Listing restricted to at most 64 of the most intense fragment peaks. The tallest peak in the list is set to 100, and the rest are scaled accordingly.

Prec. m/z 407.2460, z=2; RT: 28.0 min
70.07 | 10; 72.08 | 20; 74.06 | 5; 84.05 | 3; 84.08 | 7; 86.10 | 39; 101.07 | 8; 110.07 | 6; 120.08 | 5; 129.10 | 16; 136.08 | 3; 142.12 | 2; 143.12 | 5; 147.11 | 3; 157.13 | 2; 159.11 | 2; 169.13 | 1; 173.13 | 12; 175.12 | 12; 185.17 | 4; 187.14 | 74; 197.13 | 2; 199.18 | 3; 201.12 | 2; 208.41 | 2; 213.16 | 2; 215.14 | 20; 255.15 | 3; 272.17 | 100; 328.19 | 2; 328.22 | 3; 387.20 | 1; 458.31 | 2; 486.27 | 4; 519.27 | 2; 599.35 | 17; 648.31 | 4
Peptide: TIIVDPR
Conf.: 0.90
Competing matches: TLLVDPR, 0.05
The sequence fits with Ile and with Leu.
Modified residues: none
Chemical formula: C36H64N10O11
Calculated mass: 812.4756 Da
Mass error: +2.3 ppm
Matched intensity: 78%
Bonds covered: 5 of 6
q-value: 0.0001
Precursor neutral mass: 812.477 Da
Peak labels for the first candidate: 70.07 (imm(P)), 72.08 (imm(V)), 74.06 (a1), 86.10 (imm(L/I)), 175.12 (y1), 185.17 (internal IV-CO), 187.14 (a2), 197.13 (b2-H2O), 213.16 (internal IV), 215.14 (b2), 255.15 (y2-NH3), 272.17 (y2), 328.19 (internal IVD), 328.22 (b3), 387.20 (y3), 486.27 (y4), 599.35 (y5)

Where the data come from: The material is from Burkholderia sp. H5.7(2011). Sample conditions: strain: SRS-46; genome: SAMN08567954; material: cells; treatment: untreated (no uranium); dose: 0 µM uranium; time: 1 day; medium: 4 M medium with 0.04% yeast extract. The digest was prepared with trypsin. Mass spectrometer used: Q Exactive.